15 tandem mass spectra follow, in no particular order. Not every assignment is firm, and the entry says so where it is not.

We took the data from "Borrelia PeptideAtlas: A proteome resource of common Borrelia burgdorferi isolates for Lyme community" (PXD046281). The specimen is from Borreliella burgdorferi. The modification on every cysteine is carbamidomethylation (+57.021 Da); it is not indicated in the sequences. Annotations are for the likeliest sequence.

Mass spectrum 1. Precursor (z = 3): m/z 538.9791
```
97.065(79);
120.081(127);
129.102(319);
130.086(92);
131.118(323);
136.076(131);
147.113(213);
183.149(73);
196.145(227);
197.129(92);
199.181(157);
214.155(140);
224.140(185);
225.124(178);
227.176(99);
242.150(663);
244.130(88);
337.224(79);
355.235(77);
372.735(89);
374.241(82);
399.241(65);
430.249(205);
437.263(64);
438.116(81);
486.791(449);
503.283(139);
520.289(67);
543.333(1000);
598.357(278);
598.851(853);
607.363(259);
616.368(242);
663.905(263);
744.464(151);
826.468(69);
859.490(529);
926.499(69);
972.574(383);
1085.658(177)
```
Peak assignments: no ion series assigned
Sequences that fit: unassigned
Neutral mass: 1613.915 Da

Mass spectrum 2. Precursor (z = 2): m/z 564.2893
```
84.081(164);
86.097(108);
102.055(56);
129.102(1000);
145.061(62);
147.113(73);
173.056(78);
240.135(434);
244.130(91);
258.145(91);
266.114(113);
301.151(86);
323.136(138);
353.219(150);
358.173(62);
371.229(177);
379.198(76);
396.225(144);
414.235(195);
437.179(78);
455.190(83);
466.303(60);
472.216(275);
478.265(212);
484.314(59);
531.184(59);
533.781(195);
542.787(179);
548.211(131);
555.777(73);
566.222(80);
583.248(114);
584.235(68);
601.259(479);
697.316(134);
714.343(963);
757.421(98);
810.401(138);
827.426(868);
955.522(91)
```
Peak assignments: no ion series assigned
Sequences that fit: unknown
Neutral mass: 1126.564 Da

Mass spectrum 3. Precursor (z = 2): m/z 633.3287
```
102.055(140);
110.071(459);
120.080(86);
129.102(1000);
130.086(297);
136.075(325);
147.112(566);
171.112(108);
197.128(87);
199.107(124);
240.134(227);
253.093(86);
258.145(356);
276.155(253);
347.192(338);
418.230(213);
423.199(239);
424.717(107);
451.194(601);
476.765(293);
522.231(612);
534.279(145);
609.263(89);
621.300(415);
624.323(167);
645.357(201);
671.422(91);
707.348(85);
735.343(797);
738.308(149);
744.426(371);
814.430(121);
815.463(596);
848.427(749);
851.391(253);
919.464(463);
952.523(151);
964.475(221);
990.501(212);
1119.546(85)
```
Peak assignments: no ion series assigned
Sequences that fit: no confident match
Neutral mass: 1264.643 Da

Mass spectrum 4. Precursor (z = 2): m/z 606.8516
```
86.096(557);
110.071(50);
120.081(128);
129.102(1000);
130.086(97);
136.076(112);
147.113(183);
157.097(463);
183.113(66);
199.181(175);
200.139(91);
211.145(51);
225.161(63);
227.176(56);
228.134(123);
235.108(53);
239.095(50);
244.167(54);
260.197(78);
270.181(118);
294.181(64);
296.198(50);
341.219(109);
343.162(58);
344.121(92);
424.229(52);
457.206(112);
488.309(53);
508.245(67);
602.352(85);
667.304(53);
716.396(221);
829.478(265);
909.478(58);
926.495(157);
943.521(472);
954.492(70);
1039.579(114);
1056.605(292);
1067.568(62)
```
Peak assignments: 147.113 y1, 260.197 y2, 488.309 y4, 602.352 y5, 716.396 y6, 829.478 y7, 943.521 y8, 1056.605 y9, 129.102 y1-H2O, 130.086 y1-NH3, 926.495 y8-NH3, 1039.579 y9-NH3, 199.181 int(LI-CO), 200.139 int(LN-CO), 227.176 int(LI), 228.134 int(LN), 341.219 int(LNL), 343.162 int(NDL), 344.121 int(NND), 457.206 int(LNND), 86.096 imm L/I
Sequences that fit:
- [Acetyl]-ILNLNNDLIK selected as M+1 (0.99)
Molecular formula: C54H94N14O17; Backbone bonds with an ion: 8 of 9; Neutral mass: 1211.689 Da (M+1 peak)

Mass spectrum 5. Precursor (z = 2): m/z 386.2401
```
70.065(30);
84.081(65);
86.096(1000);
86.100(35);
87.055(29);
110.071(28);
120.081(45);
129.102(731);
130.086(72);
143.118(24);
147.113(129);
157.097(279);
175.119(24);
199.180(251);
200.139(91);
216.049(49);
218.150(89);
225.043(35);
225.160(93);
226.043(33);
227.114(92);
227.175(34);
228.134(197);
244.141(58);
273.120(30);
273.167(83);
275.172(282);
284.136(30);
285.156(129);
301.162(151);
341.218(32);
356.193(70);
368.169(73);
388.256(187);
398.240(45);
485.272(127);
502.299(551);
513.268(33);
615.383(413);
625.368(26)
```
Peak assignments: 147.113 y1, 218.150 y2, 275.172 y3, 388.256 y4, 502.299 y5, 615.383 y6, 129.102 y1-H2O, 130.086 y1-NH3, 200.139 y2-H2O, 485.272 y5-NH3, 228.134 int(IN), 285.156 int(NLG), 341.218 int(INL), 356.193 int(NLGA), 398.240 int(INLG), 84.081 imm K-NH3, 86.096 imm L/I, 87.055 imm N
Sequences that fit:
- [Acetyl]-LINLGAK selected as M+1 (0.90)
Molecular formula: C35H63N9O10; Backbone bonds with an ion: 6 of 6; Neutral mass: 770.466 Da (M+1 peak)

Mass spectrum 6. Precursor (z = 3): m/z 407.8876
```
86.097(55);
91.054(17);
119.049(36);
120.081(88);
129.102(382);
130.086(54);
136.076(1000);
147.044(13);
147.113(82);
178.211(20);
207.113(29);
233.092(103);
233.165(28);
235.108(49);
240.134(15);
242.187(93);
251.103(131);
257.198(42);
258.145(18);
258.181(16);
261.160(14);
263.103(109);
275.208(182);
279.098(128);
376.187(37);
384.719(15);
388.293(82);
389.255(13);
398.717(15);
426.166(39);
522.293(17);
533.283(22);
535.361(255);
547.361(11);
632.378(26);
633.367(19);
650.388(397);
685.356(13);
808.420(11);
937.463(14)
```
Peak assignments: 147.113 y1, 275.208 y2, 388.293 y3, 535.361 y4, 650.388 y5, 258.145 b2, 129.102 y1-H2O, 130.086 y1-NH3, 257.198 y2-H2O, 258.181 y2-NH3, 633.367 y5-NH3, 240.134 b2-H2O, 376.187 int(N[Deamidated]FL), 389.255 int(FLK), 86.097 imm L/I, 120.081 imm F
Sequences that fit:
- KEN[Deamidated]GAAN[Deamidated]FLKK (0.99)
Molecular formula: C54H88N14O18; Precursor error: +0.7 ppm; Backbone bonds with an ion: 6 of 10; Neutral mass: 1220.641 Da

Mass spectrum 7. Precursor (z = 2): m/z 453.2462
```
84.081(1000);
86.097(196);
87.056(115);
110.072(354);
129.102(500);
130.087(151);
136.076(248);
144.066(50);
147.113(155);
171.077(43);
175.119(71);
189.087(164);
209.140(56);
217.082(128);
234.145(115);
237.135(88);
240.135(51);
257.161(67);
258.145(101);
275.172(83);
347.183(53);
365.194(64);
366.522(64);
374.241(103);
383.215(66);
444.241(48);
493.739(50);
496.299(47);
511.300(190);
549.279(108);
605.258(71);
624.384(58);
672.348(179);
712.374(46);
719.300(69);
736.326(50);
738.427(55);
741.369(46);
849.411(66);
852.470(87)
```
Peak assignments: no ion series assigned
Sequences that fit: unidentified
Neutral mass: 904.478 Da

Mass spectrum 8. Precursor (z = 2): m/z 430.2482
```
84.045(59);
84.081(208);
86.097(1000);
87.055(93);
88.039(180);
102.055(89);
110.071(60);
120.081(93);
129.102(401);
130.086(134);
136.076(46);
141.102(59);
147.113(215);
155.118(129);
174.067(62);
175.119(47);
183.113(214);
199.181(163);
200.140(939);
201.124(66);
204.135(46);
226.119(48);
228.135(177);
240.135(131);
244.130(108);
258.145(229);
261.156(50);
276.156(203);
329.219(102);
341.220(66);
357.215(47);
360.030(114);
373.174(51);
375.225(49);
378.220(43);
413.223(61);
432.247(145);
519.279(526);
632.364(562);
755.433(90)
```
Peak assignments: 147.113 y1, 276.156 y2, 519.279 y4, 632.364 y5, 228.135 b2, 341.220 b3, 129.102 y1-H2O, 130.086 y1-NH3, 258.145 y2-H2O, 373.174 y3-H2O, 87.055 a1, 200.140 a2, 244.130 int(KN[Deamidated]), 357.215 int(IKN[Deamidated]), 84.045 imm E-H2O, 84.081 imm K-NH3, 86.097 imm L/I, 102.055 imm E
Sequences that fit:
- NLIKN[Deamidated]EK (0.99)
Molecular formula: C37H66N10O13; Precursor error: +0.9 ppm; Backbone bonds with an ion: 4 of 6; Neutral mass: 858.482 Da

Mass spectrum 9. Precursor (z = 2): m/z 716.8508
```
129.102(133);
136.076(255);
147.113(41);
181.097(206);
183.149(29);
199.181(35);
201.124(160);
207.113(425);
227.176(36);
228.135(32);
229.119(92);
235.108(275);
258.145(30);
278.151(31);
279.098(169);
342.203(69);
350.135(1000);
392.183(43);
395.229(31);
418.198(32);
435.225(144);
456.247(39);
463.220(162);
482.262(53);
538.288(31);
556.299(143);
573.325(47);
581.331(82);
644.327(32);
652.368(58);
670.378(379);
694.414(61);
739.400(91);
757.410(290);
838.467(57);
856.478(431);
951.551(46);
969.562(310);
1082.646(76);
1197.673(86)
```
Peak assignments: no ion series assigned
Sequences that fit: no reliable match
Neutral mass: 1431.687 Da

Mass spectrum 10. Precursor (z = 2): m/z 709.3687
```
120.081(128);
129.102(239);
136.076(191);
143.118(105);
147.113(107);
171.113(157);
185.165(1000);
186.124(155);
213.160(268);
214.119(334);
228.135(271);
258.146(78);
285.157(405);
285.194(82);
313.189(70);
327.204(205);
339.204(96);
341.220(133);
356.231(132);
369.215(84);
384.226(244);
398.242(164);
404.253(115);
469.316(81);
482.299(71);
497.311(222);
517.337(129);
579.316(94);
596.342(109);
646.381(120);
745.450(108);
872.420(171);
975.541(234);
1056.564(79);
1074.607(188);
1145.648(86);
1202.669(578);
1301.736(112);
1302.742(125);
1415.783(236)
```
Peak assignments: no ion series assigned
Sequences that fit: no confident match
Neutral mass: 1416.723 Da

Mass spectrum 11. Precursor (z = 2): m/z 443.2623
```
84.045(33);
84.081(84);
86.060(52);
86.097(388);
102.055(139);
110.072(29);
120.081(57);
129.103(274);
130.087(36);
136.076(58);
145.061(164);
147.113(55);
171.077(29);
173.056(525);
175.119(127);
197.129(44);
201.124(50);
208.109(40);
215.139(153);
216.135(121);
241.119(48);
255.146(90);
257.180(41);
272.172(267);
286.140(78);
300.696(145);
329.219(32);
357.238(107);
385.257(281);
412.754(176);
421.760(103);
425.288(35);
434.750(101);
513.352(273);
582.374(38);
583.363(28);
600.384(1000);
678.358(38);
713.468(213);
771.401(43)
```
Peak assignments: 175.119 y1, 272.172 y2, 385.257 y3, 513.352 y4, 257.180 y4^2, 600.384 y5, 300.696 y5^2, 713.468 y6, 357.238 y6^2, 255.146 y2-NH3, 582.374 y5-H2O, 583.363 y5-NH3, 201.124 int(IS), 216.135 int(SK), 329.219 int(ISK), 84.045 imm E-H2O, 84.081 imm K-NH3, 86.097 imm L/I, 102.055 imm E
Sequences that fit:
- [Acetyl]-EISKIPR selected as M+1 (0.90)
Molecular formula: C39H69N11O12; Backbone bonds with an ion: 6 of 6; Neutral mass: 884.510 Da (M+1 peak)

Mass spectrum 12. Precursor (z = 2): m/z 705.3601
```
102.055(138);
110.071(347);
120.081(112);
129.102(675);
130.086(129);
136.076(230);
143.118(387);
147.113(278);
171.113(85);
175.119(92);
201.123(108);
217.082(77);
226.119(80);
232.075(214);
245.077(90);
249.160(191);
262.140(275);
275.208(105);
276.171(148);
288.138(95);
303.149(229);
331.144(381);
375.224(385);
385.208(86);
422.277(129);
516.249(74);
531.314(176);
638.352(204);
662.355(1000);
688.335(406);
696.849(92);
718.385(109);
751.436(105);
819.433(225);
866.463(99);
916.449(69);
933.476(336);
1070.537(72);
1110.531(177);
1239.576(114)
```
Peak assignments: no ion series assigned
Sequences that fit: unidentified
Neutral mass: 1408.706 Da

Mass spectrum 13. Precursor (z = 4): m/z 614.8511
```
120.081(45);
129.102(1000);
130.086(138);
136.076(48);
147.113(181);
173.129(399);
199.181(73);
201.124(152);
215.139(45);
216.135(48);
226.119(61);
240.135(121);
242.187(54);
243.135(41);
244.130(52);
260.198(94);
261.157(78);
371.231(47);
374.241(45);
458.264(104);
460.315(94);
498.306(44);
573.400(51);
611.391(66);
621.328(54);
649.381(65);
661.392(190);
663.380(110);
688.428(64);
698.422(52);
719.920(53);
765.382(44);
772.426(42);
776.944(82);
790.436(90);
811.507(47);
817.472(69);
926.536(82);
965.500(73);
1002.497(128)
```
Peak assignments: 147.113 y1, 261.157 y2, 374.241 y3, 661.392 y6, 790.436 y7, 498.306 b4, 611.391 b5, 698.422 b6, 811.507 b7, 926.536 b8, 663.380 b12^2, 719.920 b13^2, 776.944 b14^2, 129.102 y1-H2O, 130.086 y1-NH3, 244.130 y2-NH3, 772.426 y7-H2O, 120.081 b2-NH3^2
Sequences that fit:
- VREILSLDKGDVLNLESSLINK selected as M+1 (0.90)
Molecular formula: C107H187N29O36; Backbone bonds with an ion: 13 of 21; Neutral mass: 2455.375 Da (M+1 peak)

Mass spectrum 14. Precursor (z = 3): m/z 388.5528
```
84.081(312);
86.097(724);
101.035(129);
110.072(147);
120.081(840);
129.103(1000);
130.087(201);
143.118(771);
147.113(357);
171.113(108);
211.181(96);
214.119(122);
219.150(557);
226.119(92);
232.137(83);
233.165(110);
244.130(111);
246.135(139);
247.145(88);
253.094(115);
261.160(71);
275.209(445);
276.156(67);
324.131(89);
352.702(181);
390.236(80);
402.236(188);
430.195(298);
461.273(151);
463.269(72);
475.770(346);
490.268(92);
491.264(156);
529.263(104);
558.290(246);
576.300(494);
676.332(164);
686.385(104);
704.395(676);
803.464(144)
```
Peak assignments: 147.113 y1, 275.209 y2, 390.236 y3, 461.273 y4, 576.300 y5, 704.395 y6, 352.702 y6^2, 803.464 y7, 402.236 y7^2, 475.770 y8^2, 129.103 y1-H2O, 130.087 y1-NH3, 558.290 y5-H2O, 686.385 y6-H2O, 219.150 int(FV-CO), 233.165 int(LF-CO), 244.130 int(KD), 247.145 int(FV), 261.160 int(LF), 430.195 int(KDAD), 490.268 int(FVKD), 84.081 imm K-NH3, 86.097 imm L/I, 120.081 imm F
Sequences that fit:
- [Acetyl]-GLFVKDADKK selected as M+1 (0.99)
Molecular formula: C53H87N13O16; Backbone bonds with an ion: 8 of 9; Neutral mass: 1162.637 Da (M+1 peak)

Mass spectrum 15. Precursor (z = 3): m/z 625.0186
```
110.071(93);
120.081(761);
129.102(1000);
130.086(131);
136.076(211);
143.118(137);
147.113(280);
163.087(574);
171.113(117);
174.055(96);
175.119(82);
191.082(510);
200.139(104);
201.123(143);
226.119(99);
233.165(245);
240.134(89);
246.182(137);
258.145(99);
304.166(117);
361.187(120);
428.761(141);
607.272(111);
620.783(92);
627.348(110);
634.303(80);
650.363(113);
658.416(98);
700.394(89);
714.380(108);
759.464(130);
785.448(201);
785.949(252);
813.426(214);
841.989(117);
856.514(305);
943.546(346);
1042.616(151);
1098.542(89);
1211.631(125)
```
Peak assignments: 147.113 y1, 246.182 y2, 658.416 y6, 759.464 y7, 856.514 y8, 428.761 y8^2, 943.546 y9, 1042.616 y10, 700.394 y13^2, 785.448 y15^2, 841.989 y16^2, 129.102 y1-H2O, 130.086 y1-NH3, 120.081 imm F, 785.949 y15^2 M+1
Sequences that fit:
- [Acetyl]-FLGLNDKVSPTADLIVK selected as M+1 (0.90)
Molecular formula: C86H142N20O26; Backbone bonds with an ion: 10 of 16; Neutral mass: 1872.034 Da (M+1 peak)